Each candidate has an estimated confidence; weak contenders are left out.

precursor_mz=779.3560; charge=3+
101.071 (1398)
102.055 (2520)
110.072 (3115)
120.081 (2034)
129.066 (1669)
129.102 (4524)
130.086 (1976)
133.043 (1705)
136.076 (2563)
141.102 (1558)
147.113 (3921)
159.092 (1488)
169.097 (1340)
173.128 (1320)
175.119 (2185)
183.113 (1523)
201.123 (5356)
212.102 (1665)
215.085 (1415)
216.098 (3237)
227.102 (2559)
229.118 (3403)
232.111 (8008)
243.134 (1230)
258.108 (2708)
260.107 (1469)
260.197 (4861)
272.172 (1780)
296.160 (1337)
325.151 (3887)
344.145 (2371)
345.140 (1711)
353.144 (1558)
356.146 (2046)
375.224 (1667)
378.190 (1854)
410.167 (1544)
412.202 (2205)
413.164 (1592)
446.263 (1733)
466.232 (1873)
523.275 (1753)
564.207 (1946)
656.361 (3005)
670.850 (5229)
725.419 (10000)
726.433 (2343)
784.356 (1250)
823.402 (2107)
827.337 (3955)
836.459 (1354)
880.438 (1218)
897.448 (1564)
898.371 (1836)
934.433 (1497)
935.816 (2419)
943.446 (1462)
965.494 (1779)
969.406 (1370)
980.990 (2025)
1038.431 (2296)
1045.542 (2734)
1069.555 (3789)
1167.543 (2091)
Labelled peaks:
y1 +K 147.11
y2 +I 260.20
y3 +D 375.22
y4 +A 446.26
y7 +PS(ph)L 823.40
y7^2 412.20
y10 +SQE 1167.54
b2 +VE 229.12
b3 +D 344.15
b8 827.34
b9 +A 898.37
b10 +A 969.41
y1-18 129.10
y1-17 130.09
y7-98 725.42
y8-18 934.43
y10-98 1069.56
y13-98^2 670.85
b11-18 1038.43
a2 201.12
int(EGA) 258.11
int(SQE) 345.14
int(PEE) 356.15
int(PEEG) 413.16
int(PS(ph)LAD) 564.21
Imm-Q 101.07
Imm-E 102.06
Ranking:
  VEDPEEGAAASISQEPS(ph)LADIK | 0.99
Modifications: phosphorylation on S17
Formula: C95H155N24O42P
Precursor mass error: -0.3 ppm
Explained intensity: 51%
Cleavages seen: 11 of 21
Neutral mass: 2335.046 Da

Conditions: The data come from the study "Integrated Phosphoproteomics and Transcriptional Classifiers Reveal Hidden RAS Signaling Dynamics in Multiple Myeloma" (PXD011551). Organism of origin: Homo sapiens. Sample conditions: health: multiple myeloma; strain: MM.1S; extract: phosphopeptide enrichment (Fe3+-IMAC). Digested with trypsin. MS2 spectra: HCD, acquired on Q Exactive Plus.